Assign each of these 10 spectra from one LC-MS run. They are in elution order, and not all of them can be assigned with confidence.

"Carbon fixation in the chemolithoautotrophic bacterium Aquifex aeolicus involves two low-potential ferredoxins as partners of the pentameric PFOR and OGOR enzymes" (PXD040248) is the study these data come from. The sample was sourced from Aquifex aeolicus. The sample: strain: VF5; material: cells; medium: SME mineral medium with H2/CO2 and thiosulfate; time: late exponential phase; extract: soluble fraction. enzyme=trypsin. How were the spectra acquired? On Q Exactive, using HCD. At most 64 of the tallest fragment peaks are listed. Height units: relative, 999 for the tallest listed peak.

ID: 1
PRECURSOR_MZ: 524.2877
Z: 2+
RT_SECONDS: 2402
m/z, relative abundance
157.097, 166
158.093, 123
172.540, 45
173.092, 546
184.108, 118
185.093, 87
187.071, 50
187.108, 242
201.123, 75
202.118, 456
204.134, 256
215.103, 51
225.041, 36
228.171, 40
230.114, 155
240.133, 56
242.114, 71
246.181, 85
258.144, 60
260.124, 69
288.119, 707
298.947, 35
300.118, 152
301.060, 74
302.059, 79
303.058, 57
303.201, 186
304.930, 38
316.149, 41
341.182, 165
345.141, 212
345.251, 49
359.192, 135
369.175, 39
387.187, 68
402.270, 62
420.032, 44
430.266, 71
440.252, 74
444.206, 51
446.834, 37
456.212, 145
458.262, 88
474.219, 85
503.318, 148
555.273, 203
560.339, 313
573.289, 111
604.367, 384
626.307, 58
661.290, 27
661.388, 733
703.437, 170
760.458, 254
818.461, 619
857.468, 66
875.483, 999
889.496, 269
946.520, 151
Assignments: none
Interpretation: unidentified
Observed mass: 1046.561 Da

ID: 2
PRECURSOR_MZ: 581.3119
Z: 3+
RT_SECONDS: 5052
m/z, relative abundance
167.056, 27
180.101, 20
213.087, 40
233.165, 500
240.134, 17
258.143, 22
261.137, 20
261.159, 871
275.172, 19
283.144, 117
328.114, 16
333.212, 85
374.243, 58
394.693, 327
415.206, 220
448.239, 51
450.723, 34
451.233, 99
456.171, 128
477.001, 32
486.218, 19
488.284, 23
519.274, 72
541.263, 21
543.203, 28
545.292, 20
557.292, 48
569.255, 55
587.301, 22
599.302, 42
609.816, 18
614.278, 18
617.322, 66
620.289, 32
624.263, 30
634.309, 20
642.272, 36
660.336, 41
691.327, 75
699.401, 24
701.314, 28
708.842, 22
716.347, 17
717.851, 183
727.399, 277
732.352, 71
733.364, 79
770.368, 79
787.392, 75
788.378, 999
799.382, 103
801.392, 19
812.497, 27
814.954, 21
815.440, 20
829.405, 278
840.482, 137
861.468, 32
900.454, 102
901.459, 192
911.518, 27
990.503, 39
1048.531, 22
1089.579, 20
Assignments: 261.159: y2; 374.243: y3; 488.284: y4; 617.322: y5; 732.352: y6; 829.405: y7; 415.206: y7^2; 450.723: y8^2; 557.292: b5; 727.399: b7; 840.482: b8; 911.518: b9; 699.401: a7; 456.171: int. PDEN; 569.255: int. PDENL
Interpretation: KIAEDLGIAPDENLNK via the M+2 peak
Est. probability: 99%
Not ruled out: nothing close
From protein: Uncharacterized HIT-like protein aq_141 (aq_141, O66536)
Observed mass: 1740.914 Da (M+2 peak)
Residues whose order the peaks leave open: K1-D5, L6-G7, N15-K16

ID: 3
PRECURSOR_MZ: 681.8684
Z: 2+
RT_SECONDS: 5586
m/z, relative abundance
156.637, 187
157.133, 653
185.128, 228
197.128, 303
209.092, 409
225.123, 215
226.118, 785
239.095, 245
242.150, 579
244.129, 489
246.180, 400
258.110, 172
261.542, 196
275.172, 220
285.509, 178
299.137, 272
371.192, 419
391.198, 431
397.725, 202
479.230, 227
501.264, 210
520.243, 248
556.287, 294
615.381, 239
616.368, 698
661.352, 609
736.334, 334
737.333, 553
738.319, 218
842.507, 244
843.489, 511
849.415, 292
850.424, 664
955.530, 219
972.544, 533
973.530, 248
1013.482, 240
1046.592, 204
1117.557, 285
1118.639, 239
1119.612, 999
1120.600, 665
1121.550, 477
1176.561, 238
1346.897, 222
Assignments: 246.180: y2; 616.368: y6; 843.489: y8; 972.544: y9; 1119.612: y10; 244.129: b2; 391.198: b3; 520.243: b4; 1117.557: b10; 226.118: b2-H2O; 242.150: int. IGA; 258.110: int. GAQ(deam); 371.192: int. IGAQ(deam)
Interpretation: DKFENIGAQ(deam)LVK
Est. probability: 30%
Not ruled out: DKFEN(deam)IGAQLVK [30%]
Observed mass: 1361.722 Da

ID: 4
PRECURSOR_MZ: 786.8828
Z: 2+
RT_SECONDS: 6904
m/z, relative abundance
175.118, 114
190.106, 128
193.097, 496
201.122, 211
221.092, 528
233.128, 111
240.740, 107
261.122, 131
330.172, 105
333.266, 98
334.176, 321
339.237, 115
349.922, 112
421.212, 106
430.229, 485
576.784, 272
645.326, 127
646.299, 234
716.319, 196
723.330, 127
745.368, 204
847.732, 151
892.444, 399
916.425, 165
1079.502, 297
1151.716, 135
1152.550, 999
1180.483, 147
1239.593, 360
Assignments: 430.229: y3; 646.299: y5; 745.368: y6; 892.444: y7; 1152.550: y9; 576.784: y9^2; 1239.593: y10; 221.092: b2; 334.176: b3; 421.212: b4; 193.097: a2; 201.122: int. LS; 233.128: int. PY-CO; 261.122: int. PY; 723.330: int. PYFVTD
Interpretation: GYLSPYFVTDPE(cam)K
Est. probability: 70%
Not ruled out: nothing close
Observed mass: 1571.751 Da

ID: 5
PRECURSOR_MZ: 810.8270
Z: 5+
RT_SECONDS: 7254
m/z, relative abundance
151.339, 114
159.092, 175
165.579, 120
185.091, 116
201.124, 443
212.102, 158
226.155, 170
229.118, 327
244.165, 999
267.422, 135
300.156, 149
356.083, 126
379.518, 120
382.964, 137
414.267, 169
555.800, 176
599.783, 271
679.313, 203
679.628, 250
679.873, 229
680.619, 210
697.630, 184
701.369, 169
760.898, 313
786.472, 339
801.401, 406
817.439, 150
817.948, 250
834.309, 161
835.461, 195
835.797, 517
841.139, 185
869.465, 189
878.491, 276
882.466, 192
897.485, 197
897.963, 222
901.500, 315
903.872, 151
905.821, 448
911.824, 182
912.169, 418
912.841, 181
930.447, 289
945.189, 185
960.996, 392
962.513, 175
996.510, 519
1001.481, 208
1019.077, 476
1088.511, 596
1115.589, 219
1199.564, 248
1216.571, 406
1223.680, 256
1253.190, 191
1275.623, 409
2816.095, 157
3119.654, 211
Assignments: 244.165: y2; 414.267: y4; 801.401: y7; 930.447: y8; 1001.481: y9; 1088.511: y10; 1216.571: y11; 555.800: b9^2; 1223.680: b10; 1019.077: b17^2; 835.461: b23^3; 911.824: b25^3; 226.155: y2-H2O; 599.783: y11-H2O^2; 300.156: int. EGI; 835.797: b23^3 M+1
Interpretation: INNRLEEIQLKPFKEAIPQGGGAQTVQSAEEEEGIPK via the M+2 peak
Est. probability: 85%
Not ruled out: nothing close
From protein: Pyruvate carboxylase c-terminal domain (pycA, O67484)
Observed mass: 4049.099 Da (M+2 peak)
Residues whose order the peaks leave open: I1-Q9, K11-I17, P18-A23, Q24-T25, G34-I35, P36-K37

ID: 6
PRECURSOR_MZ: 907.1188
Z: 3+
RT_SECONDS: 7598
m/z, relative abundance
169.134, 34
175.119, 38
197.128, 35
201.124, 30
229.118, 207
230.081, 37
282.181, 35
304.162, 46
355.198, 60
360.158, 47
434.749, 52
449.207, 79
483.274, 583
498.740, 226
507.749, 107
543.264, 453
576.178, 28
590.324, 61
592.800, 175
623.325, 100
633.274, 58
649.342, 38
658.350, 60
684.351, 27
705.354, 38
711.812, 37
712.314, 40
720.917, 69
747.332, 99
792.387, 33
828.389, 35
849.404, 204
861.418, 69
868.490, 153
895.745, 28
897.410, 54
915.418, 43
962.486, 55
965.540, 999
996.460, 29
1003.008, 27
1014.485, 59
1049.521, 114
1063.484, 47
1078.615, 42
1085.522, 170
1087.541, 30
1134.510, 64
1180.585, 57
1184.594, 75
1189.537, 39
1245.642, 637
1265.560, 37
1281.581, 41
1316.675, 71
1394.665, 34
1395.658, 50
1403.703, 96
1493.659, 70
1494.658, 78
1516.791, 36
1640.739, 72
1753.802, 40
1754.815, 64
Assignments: 175.119: y1; 304.162: y2; 658.350: y5; 868.490: y7; 434.749: y7^2; 965.540: y8; 483.274: y8^2; 1078.615: y9; 1003.008: y17^2; 229.118: b2; 360.158: b3; 861.418: b7; 711.812: b12^2; 1493.659: b13; 747.332: b13^2; 1640.739: b14; 1753.802: b15; 201.124: a2; 355.198: int. PEK; 712.314: b12^2 M+1; 1494.658: b13 M+1; 1754.815: b15 M+1
Interpretation: VEMPEKFPYGDEAFIPPLPKEER via the M+1 peak
Est. probability: 99%
Not ruled out: nothing close
From protein: Aconitate hydratase A (aco, O67656)
Observed mass: 2718.335 Da (M+1 peak)
Residues whose order the peaks leave open: V1-E2, P4-K6, P8-E12, P17-L18, P19-E21

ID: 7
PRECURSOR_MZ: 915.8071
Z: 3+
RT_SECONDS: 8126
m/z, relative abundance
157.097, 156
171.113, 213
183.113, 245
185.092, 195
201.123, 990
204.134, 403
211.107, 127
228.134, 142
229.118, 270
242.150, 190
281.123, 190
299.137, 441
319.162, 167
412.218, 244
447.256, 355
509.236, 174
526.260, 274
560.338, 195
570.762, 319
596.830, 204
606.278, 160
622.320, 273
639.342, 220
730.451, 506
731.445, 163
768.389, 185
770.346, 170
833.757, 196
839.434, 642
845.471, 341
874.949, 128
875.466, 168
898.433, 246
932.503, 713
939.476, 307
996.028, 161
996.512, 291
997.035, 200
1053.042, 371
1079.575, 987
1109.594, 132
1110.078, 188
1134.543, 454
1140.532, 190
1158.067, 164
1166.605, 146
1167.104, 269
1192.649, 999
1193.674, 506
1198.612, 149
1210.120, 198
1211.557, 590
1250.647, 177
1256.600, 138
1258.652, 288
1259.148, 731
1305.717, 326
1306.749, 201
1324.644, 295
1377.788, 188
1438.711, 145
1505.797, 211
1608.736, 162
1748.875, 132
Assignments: 204.134: y2; 319.162: y3; 447.256: y4; 560.338: y5; 730.451: y7; 845.471: y8; 932.503: y9; 1079.575: y10; 1192.649: y11; 596.830: y11^2; 1305.717: y12; 1505.797: y14; 1748.875: y16; 874.949: y16^2; 939.476: y17^2; 996.028: y18^2; 1053.042: y19^2; 1109.594: y20^2; 1166.605: y21^2; 1210.120: y22^2; 1258.652: y23^2; 839.434: y23^3; 229.118: b2; 996.512: b9; 211.107: b2-H2O; 509.236: b5-H2O; 622.320: b6-H2O; 201.123: a2; 157.097: int. PS-CO; 171.113: int. GL; 185.092: int. PS; 228.134: int. NL; 281.123: int. PSN-H2O; 299.137: int. PSN; 412.218: int. PSNL; 526.260: int. PSNLN; 639.342: int. PSNLNL; 1167.104: y21^2 M+1; 1259.148: y23^2 M+1
Interpretation: EVPSNLNLEENEAILFSDGLIKDGK via the M+1 peak
Est. probability: 99%
Not ruled out: nothing close
From protein: CRISPR type III-associated protein domain-containing protein (aq_381, O66702)
Observed mass: 2744.399 Da (M+1 peak)
Residues whose order the peaks leave open: E1-V2, E10-N11, E12-A13, G19-L20, G24-K25

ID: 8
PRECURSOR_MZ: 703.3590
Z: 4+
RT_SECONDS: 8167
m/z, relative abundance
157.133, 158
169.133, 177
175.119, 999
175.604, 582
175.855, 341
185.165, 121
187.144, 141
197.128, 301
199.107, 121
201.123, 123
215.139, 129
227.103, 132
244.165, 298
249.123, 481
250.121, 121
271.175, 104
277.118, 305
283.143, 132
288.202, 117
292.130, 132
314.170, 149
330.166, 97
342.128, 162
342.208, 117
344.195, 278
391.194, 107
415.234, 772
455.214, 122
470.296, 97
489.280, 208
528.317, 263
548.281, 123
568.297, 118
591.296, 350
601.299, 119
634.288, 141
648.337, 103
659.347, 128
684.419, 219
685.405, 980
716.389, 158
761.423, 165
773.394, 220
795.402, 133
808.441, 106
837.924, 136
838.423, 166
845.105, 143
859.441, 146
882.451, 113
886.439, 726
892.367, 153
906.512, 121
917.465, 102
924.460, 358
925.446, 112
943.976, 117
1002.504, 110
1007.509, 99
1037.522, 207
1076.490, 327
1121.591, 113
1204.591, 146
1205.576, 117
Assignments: 244.165: y2; 634.288: y5; 892.367: y7; 1076.490: y9; 1204.591: y10; 659.347: y11^2; 773.394: y13^2; 837.924: y14^2; 886.439: y15^2; 591.296: y15^3; 1007.509: y17^2; 277.118: b2; 795.402: b6; 924.460: b7; 1037.522: b8; 249.123: a2; 314.170: int. ALE; 342.128: int. PED; 455.214: int. LPED; 470.296: int. KVEL; 568.297: int. PEDIL; 838.423: y14^2 M+1
Interpretation: FEYQKVELPEDILKALEEEC(cam)TPK via the M+2 peak
Est. probability: 99%
Not ruled out: nothing close
From protein: Polyribonucleotide nucleotidyltransferase (pnp, O66593)
Observed mass: 2809.407 Da (M+2 peak)
Residues whose order the peaks leave open: F1-E2, Y3-V6, D11-I12, A15-L16, E19-T21, P22-K23

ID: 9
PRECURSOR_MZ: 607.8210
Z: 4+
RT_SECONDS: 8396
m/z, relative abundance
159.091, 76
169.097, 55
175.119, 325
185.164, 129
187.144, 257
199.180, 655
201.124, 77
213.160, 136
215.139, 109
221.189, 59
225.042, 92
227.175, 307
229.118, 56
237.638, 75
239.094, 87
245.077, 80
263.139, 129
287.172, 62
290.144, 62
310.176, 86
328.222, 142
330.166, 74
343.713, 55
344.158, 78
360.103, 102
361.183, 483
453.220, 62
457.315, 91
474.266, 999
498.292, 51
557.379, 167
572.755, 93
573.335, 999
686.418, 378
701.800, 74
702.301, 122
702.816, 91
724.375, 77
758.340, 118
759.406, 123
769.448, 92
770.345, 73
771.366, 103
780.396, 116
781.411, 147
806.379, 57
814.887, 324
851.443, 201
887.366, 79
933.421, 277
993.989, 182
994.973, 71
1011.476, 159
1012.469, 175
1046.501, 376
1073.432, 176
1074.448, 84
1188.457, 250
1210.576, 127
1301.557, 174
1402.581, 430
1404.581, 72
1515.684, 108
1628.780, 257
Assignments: 175.119: y1; 290.144: y2; 361.183: y3; 474.266: y4; 237.638: y4^2; 573.335: y5; 287.172: y5^2; 686.418: y6; 343.713: y6^2; 993.989: y17^2; 227.175: b2; 328.222: b3; 1628.780: b14; 814.887: b14^2; 344.158: y3-NH3; 806.379: b14-NH3^2; 199.180: a2; 185.164: int. LV-CO; 187.144: int. IT-CO; 201.124: int. LD-CO; 213.160: int. LV; 215.139: int. IT; 229.118: int. LD; 245.077: int. DE; 330.166: int. TLD; 360.103: int. DED
Interpretation: IITLDGEERELDEDILVIADR via the M+1 peak
Est. probability: 99%
Not ruled out: nothing close
From protein: Phenylalanine--tRNA ligase beta subunit (pheT, O67620)
Observed mass: 2427.255 Da (M+1 peak)
Residues whose order the peaks leave open: D5-D14

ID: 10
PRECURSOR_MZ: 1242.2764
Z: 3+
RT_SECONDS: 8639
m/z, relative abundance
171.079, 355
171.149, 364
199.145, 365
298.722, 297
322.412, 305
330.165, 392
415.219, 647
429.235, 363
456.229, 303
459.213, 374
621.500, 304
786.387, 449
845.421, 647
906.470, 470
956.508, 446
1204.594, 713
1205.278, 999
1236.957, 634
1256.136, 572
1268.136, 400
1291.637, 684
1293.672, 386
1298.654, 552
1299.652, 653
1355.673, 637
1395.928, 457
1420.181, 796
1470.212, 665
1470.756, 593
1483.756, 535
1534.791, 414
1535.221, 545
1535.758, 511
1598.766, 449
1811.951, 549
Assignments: 845.421: y7; 1298.654: y11; 1483.756: y13; 1811.951: y16; 906.470: y16^2; 1355.673: y23^2; 1420.181: y24^2; 1598.766: y27^2; 199.145: b2; 415.219: b4; 786.387: b7; 1204.594: b21-H2O^2; 171.149: a2; 330.165: int. SEI; 429.235: int. VSEI; 459.213: int. SEIE; 1299.652: y11 M+1
Interpretation: VVSEIEEVEEAYC(cam)YLVSQIGKPINEPQVC(cam)DVK via the M+1 peak
Est. probability: 90%
Not ruled out: nothing close
From protein: Probable S-adenosylmethionine synthase (mat, O67275)
Observed mass: 3723.807 Da (M+1 peak)
Residues whose order the peaks leave open: S3-E4, E10-V16, S17-I19, G20-K21, P22-E25, P26-K32